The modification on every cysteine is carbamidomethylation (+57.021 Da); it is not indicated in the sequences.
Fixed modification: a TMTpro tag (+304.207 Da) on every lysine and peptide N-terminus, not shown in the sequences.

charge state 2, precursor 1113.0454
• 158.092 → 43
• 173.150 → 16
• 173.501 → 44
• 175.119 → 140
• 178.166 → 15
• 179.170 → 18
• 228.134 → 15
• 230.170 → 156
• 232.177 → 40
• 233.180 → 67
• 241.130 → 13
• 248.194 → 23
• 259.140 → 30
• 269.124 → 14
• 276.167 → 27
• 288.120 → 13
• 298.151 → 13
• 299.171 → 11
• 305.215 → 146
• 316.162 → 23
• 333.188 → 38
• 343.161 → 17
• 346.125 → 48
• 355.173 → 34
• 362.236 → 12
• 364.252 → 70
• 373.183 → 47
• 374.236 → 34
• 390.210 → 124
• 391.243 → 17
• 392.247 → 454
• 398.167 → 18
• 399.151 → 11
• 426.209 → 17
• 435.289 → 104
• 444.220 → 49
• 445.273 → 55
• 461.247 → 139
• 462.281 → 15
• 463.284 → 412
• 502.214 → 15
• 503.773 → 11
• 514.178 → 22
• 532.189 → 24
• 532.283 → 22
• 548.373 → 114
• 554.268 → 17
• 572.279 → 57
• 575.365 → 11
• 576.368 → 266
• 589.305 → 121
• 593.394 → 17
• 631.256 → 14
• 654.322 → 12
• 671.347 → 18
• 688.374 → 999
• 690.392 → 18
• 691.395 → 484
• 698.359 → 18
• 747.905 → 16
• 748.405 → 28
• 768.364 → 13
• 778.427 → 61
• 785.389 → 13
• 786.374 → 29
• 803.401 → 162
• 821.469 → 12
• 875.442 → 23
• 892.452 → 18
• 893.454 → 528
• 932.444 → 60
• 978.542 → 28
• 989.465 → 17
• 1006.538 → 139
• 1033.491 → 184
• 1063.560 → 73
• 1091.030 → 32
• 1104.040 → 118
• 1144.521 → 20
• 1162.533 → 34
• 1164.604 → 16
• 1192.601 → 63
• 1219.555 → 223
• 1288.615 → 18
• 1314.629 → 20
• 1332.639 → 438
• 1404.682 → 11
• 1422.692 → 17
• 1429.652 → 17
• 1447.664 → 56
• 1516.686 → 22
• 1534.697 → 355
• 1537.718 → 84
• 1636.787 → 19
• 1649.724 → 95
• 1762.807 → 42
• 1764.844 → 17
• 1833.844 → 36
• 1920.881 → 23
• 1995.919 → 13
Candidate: SAIDSDIGETEDVQAGGTR (very strong, 99%)
Monoisotopic mass: 2224.0780 Da; Precursor error: -0.8 ppm; Explained intensity: 88%; Backbone bonds with an ion: 18 of 18; Precursor neutral mass: 2224.076 Da
Peaks accounted for:
| m/z | ion |
|---|---|
| 158.092 | y1-NH3 |
| 175.119 | y1 |
| 228.134 | int. VQ |
| 259.140 | y2-NH3 |
| 276.167 | y2 |
| 288.120 | int. GET |
| 299.171 | int. VQA |
| 305.215 | whole tag |
| 316.162 | y3-NH3 |
| 333.188 | y3 |
| 343.161 | int. DVQ |
| 346.125 | int. TED |
| 364.252 | a1 |
| 373.183 | y4-NH3 |
| 390.210 | y4 |
| 392.247 | b1 |
| 435.289 | a2 |
| 444.220 | y5-NH3 |
| 445.273 | b2-H2O |
| 461.247 | y5 |
| 463.284 | b2 |
| 548.373 | a3 |
| 572.279 | y6-NH3 |
| 576.368 | b3 |
| 589.305 | y6 |
| 671.347 | y7-NH3 |
| 688.374 | y7 |
| 691.395 | b4 |
| 778.427 | b5 |
| 785.389 | y8-H2O |
| 786.374 | y8-NH3 |
| 803.401 | y8 |
| 875.442 | b6-H2O |
| 893.454 | b6 |
| 932.444 | y9 |
| 978.542 | a7 |
| 1006.538 | b7 |
| 1033.491 | y10 |
| 1063.560 | b8 |
| 1104.040 | precursor-H2O++ |
| 1144.521 | y11-H2O |
| 1162.533 | y11 |
| 1164.604 | a9 |
| 1192.601 | b9 |
| 1219.555 | y12 |
| 1314.629 | y13-H2O |
| 1332.639 | y13 |
| 1404.682 | b11-H2O |
| 1422.692 | b11 |
| 1429.652 | y14-H2O |
| 1447.664 | y14 |
| 1516.686 | y15-H2O |
| 1534.697 | y15 |
| 1537.718 | b12 |
| 1636.787 | b13 |
| 1649.724 | y16 |
| 1762.807 | y17 |
| 1764.844 | b14 |
| 1833.844 | y18 |

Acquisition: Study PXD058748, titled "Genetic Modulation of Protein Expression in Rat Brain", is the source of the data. Taxonomy: Rattus norvegicus. Sample conditions: material: whole brain. Proteins were cut into peptides with trypsin. Note that the data were acquired on Orbitrap Fusion with HCD fragmentation.